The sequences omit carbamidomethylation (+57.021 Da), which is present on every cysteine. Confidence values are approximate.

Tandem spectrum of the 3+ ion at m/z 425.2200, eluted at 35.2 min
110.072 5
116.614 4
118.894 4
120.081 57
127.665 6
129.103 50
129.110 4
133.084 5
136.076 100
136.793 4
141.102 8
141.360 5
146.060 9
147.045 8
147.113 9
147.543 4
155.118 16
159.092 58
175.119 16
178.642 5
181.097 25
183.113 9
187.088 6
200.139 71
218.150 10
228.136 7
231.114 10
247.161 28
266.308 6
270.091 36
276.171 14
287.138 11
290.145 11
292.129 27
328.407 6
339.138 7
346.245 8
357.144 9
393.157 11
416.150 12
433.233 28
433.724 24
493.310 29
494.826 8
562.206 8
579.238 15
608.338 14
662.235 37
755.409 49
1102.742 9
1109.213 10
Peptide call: NIYQFDFKAK
Confidence: very likely
Formula: C61H88N14O16
Monoisotopic mass: 1272.6503 Da
Mass error: -9.5 ppm
Share of listed intensity explained: 56%
Backbone bonds with an ion: 7 of 9
Protein match: Inositol polyphosphate-5-phosphatase A (INPP5A, Q14642)
Observed mass: 1272.638 Da
Annotated peaks:
imm(F)	120.081
y1-H2O	129.103
imm(Y)	136.076
y1	147.113
a2	200.139
y2	218.150
b2	228.136
y4(2+)	247.161
int FK	276.171
int YQ	292.129
y3	346.245
y7-H2O(2+)	433.233
y7-NH3(2+)	433.724
y4	493.310
y5	608.338
y6	755.409

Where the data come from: Material from Homo sapiens was analysed. Enzyme: trypsin. Ion dissociation was performed by HCD.